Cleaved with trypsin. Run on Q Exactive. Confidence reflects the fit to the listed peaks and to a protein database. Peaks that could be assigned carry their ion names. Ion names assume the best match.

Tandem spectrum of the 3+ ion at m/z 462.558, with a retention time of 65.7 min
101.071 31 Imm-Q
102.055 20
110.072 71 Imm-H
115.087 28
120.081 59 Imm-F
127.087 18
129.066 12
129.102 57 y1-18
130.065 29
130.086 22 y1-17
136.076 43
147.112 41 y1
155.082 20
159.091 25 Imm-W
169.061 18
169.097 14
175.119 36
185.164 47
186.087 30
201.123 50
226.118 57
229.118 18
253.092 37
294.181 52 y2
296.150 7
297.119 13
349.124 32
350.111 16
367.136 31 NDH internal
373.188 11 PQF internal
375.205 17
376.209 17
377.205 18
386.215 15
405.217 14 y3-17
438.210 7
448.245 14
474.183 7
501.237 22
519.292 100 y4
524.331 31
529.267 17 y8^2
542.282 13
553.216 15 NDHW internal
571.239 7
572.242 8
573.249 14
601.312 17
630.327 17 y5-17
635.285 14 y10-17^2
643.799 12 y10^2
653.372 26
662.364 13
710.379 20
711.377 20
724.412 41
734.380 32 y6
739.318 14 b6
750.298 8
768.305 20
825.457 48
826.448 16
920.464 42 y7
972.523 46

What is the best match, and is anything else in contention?
VNDHWSQPQFK
Assignment confidence: almost certain

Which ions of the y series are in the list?
y1, y2, y4, y6, y7, y8 and y10.